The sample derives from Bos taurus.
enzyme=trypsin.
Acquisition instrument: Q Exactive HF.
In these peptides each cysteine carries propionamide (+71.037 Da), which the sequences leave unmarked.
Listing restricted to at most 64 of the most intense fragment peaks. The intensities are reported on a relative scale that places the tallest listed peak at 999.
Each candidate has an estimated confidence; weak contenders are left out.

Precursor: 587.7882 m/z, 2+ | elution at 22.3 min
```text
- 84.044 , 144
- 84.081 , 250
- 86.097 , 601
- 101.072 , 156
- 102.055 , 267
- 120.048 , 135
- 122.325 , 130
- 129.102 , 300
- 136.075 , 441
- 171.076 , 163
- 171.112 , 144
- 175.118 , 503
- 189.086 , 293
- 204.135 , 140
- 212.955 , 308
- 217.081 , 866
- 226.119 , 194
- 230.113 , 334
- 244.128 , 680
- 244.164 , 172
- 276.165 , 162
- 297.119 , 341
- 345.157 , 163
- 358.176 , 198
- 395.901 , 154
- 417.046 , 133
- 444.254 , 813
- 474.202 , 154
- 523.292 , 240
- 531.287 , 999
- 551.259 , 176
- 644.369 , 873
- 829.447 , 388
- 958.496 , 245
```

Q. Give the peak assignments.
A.
ion	m/z
E-H2O immonium	84.04
L/I immonium	86.10
Q immonium	101.07
E immonium	102.06
y1	175.12
a2	189.09
b2	217.08
y2	276.17
y4	444.25
y5	531.29
y6	644.37
y8	829.45
y9	958.50

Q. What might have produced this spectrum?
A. TDEGQLSPATR [0.99]

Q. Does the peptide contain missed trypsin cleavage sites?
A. Count: 0.

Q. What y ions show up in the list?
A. y1, y2, y4, y5, y6, y8 and y9.

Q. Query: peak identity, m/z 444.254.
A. The ion at m/z 444.254 is y4, corresponding to the last 4 residues (PATR), charge 1+.